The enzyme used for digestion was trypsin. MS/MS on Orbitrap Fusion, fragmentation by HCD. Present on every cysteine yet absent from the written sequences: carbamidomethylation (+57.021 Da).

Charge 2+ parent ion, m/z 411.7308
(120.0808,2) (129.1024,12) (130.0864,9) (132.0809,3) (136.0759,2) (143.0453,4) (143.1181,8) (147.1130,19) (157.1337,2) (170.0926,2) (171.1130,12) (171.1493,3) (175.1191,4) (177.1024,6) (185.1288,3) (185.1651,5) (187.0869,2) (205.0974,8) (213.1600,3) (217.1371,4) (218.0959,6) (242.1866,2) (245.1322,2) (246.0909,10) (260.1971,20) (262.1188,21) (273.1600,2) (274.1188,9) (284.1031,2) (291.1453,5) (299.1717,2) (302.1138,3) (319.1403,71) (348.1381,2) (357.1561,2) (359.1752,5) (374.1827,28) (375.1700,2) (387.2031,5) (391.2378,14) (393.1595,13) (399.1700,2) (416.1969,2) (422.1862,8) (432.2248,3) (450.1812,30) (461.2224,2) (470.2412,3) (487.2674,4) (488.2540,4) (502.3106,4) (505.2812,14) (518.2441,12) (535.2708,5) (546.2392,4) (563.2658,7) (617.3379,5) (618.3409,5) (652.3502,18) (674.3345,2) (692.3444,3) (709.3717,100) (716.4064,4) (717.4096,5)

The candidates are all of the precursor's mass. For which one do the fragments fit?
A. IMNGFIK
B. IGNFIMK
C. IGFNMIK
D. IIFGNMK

Option: C; peptide: IGFNMIK. The number of matched b and y ions is 7 for A, 6 for B, 9 for C and 2 for D.

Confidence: 0.99
What each peak is:
y1: 147.11
y2: 260.20
y3: 391.24
y4: 505.28
y5: 652.35
y6: 709.37
b2: 171.11
b4: 432.22
b5: 563.27
y1-18: 129.10
y1-17: 130.09
y2-18: 242.19
y4-18: 487.27
y4-17: 488.25
y6-17: 692.34
b5-17: 546.24
a2: 143.12
a5: 535.27
internal GF-28: 177.10
internal GF: 205.10
internal MI-28: 217.14
internal NM-28: 218.10
internal MI: 245.13
internal NM: 246.09
internal FN: 262.12
internal GFN: 319.14
internal NMI: 359.18
internal FNM: 393.16
internal GFNM: 450.18
imm(F): 120.08